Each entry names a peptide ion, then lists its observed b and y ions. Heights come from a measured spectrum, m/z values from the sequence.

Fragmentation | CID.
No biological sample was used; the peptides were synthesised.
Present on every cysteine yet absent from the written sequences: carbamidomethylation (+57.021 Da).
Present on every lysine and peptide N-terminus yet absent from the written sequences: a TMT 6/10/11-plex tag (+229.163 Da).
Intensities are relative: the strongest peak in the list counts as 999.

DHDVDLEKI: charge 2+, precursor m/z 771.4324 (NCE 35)
```text
345.197 / 430 (b1),
462.735 / 10 (b6 2+),
473.295 / 30 (y6 2+),
482.256 / 170 (b2),
489.360 / 450 (y2),
527.256 / 30 (b7 2+),
530.808 / 20 (y7 2+),
597.283 / 869 (b3),
599.337 / 260 (y8 2+),
618.402 / 140 (y3),
696.351 / 220 (b4),
731.486 / 999 (y4),
811.378 / 869 (b5),
846.513 / 180 (y5),
924.462 / 50 (b6),
945.582 / 509 (y6),
1053.505 / 190 (b7),
1060.609 / 70 (y7),
1197.668 / 150 (y8)
```

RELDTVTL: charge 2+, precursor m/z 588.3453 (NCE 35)
```text
233.150 / 120 (y2),
372.216 / 999 (b4 2+),
386.271 / 30 (b1),
422.740 / 230 (b5 2+),
433.266 / 10 (y4),
472.274 / 270 (b6 2+),
515.314 / 50 (b2),
522.798 / 400 (b7 2+),
628.398 / 30 (b3),
743.425 / 110 (b4),
844.473 / 60 (b5),
943.541 / 210 (b6),
1044.589 / 20 (b7)
```

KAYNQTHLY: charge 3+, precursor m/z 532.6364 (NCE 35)
```text
182.081 / 14 (y1),
294.218 / 14 (b1 2+),
295.165 / 96 (y2),
329.736 / 14 (b2 2+),
411.268 / 164 (b3 2+),
432.224 / 41 (y3),
468.289 / 82 (b4 2+),
532.319 / 14 (b5 2+),
582.843 / 999 (b6 2+),
651.372 / 739 (b7 2+),
707.914 / 14 (b8 2+)
```

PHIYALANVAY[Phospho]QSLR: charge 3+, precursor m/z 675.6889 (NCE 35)
```text
288.203 / 60 (y2),
289.187 / 30 (b3 2+),
370.718 / 50 (b4 2+),
373.665 / 10 (y5 2+),
375.235 / 70 (y3),
406.237 / 360 (b5 2+),
409.184 / 20 (y6 2+),
458.718 / 60 (y7 2+),
462.779 / 390 (b6 2+),
464.282 / 60 (b2),
498.297 / 470 (b7 2+),
503.294 / 110 (y4),
515.740 / 40 (y8 2+),
551.258 / 70 (y9 2+),
555.319 / 999 (b8 2+),
577.366 / 70 (b3),
604.853 / 889 (b9 2+),
607.800 / 50 (y10 2+),
640.372 / 220 (b10 2+),
643.319 / 739 (y11 2+),
740.429 / 50 (b4),
746.323 / 410 (y5),
761.886 / 110 (b11 2+),
781.392 / 10 (y13 2+),
811.466 / 90 (b5),
817.360 / 939 (y6),
825.916 / 120 (b12 2+),
849.922 / 10 (y14 2+),
869.432 / 120 (b13 2+),
916.429 / 190 (y7),
924.550 / 80 (b6),
925.974 / 80 (b14 2+),
995.588 / 90 (b7),
1030.472 / 160 (y8),
1101.509 / 60 (y9),
1109.630 / 30 (b8),
1208.699 / 10 (b9)
```

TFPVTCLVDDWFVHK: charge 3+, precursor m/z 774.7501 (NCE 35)
```text
257.171 / 77 (y2 2+),
306.705 / 46 (y3 2+),
331.218 / 31 (b1),
376.276 / 983 (y1),
380.239 / 200 (y4 2+),
473.279 / 353 (y5 2+),
478.286 / 184 (b2),
513.335 / 599 (y2),
530.792 / 169 (y6 2+),
575.339 / 123 (b3),
588.306 / 108 (y7 2+),
612.403 / 400 (y3),
637.840 / 169 (y8 2+),
674.407 / 277 (b4),
694.382 / 123 (y9 2+),
759.471 / 999 (y4),
775.455 / 15 (b5),
824.921 / 108 (y11 2+),
874.456 / 92 (y12 2+),
922.982 / 138 (y13 2+),
935.486 / 215 (b6),
945.551 / 123 (y5),
973.987 / 384 (b14 2+),
996.516 / 77 (y14 2+),
1048.570 / 92 (b7),
1060.578 / 108 (y6),
1147.638 / 108 (b8),
1175.605 / 261 (y7),
1262.665 / 200 (b9),
1274.673 / 61 (y8),
1377.692 / 430 (b10),
1387.757 / 15 (y9),
1563.771 / 77 (b11),
1710.840 / 15 (b12),
1809.908 / 77 (b13)
```

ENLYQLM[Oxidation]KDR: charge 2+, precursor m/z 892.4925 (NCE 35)
```text
713.390 / 500 (y9 2+),
805.437 / 749 (b9 2+),
877.462 / 500 (b5),
1609.866 / 999 (b9)
```

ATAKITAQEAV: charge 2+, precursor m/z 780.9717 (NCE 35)
```text
301.207 / 30 (b1),
402.255 / 20 (b2),
472.321 / 70 (b5 2+),
473.292 / 20 (b3),
522.845 / 100 (b6 2+),
544.829 / 30 (y8 2+),
558.363 / 120 (b7 2+),
622.392 / 380 (b8 2+),
686.914 / 999 (b9 2+),
722.432 / 629 (b10 2+),
731.393 / 120 (y7),
830.550 / 40 (b4),
943.634 / 60 (b5),
1044.682 / 40 (b6),
1088.651 / 30 (y8),
1115.719 / 40 (b7),
1159.688 / 20 (y9),
1243.777 / 20 (b8),
1260.736 / 40 (y10)
```

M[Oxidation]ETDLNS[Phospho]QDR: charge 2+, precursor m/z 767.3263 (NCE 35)
```text
290.146 / 30 (y2),
377.206 / 50 (b1),
418.204 / 200 (y3),
506.248 / 120 (b2),
514.706 / 20 (y8 2+),
579.227 / 40 (y9 2+),
585.203 / 70 (y4),
607.296 / 90 (b3),
699.246 / 40 (y5),
722.323 / 999 (b4),
812.330 / 559 (y6),
835.407 / 70 (b5),
927.357 / 60 (y7),
949.450 / 100 (b6),
1028.404 / 80 (y8),
1157.447 / 20 (y9),
1359.534 / 140 (b9)
```

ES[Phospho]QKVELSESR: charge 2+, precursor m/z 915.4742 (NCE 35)
```text
262.151 / 210 (y2),
296.158 / 10 (y5 2+),
359.213 / 420 (b1),
360.680 / 20 (y6 2+),
391.194 / 70 (y3),
410.214 / 20 (y7 2+),
478.226 / 310 (y4),
526.211 / 190 (b2),
555.802 / 240 (b5 2+),
588.843 / 40 (y8 2+),
591.310 / 999 (y5),
620.323 / 40 (b6 2+),
652.872 / 230 (y9 2+),
654.270 / 50 (b3),
676.865 / 60 (b7 2+),
720.352 / 609 (y6),
736.371 / 380 (y10 2+),
784.902 / 150 (b9 2+),
819.421 / 599 (y7),
828.418 / 320 (b10 2+),
1011.528 / 220 (b4),
1110.596 / 440 (b5),
1176.679 / 220 (y8),
1239.639 / 539 (b6),
1304.737 / 629 (y9),
1352.723 / 200 (b7),
1439.755 / 20 (b8),
1471.735 / 719 (y10),
1568.797 / 390 (b9),
1655.829 / 70 (b10)
```

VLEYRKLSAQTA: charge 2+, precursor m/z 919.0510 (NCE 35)
```text
329.239 / 90 (b1),
442.323 / 70 (b2),
474.290 / 30 (y7 2+),
571.365 / 190 (b3),
590.314 / 20 (y6),
624.397 / 90 (b6 2+),
633.872 / 400 (y9 2+),
680.939 / 260 (b7 2+),
698.393 / 40 (y10 2+),
724.456 / 290 (b8 2+),
734.429 / 40 (b4),
754.935 / 50 (y11 2+),
759.974 / 460 (b9 2+),
824.003 / 999 (b10 2+),
874.527 / 639 (b11 2+),
890.530 / 180 (b5),
947.572 / 80 (y7),
1103.673 / 50 (y8),
1247.788 / 20 (b6),
1266.737 / 250 (y9),
1360.872 / 50 (b7),
1395.779 / 60 (y10),
1447.904 / 20 (b8),
1508.863 / 120 (y11),
1518.941 / 50 (b9)
```